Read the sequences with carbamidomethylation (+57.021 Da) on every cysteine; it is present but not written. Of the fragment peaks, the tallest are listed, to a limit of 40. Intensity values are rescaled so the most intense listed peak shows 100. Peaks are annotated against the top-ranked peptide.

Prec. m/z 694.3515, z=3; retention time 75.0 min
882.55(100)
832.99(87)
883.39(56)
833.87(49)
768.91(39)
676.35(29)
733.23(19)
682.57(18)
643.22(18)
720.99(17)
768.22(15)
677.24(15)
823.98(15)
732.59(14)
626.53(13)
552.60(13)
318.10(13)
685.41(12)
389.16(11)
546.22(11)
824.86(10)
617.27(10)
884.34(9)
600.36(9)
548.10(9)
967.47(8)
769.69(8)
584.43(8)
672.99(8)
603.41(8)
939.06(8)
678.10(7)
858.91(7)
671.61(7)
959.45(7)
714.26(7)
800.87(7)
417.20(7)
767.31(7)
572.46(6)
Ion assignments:
mz,ion
548.10,y5
676.35,y12 2+
733.23,y13 2+
768.22,y14 2+
832.99,y15 2+
882.55,y16 2+
939.06,y17 2+
626.53,y17 3+
967.47,y18 2+
318.10,b3
417.20,b4
546.22,b5
617.27,b6
767.31,b14 2+
823.98,y15-H2O 2+
389.16,a4
ID: FGIVEALMTTVHSM[Oxidation]TATQK (tentative, 45%); FGIVEALM[Oxidation]TTVHSMTATQK (tentative, 45%)

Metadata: Enzyme: trypsin. Ion dissociation was performed by CID. The fragment scans are low resolution (about ±0.5 m/z).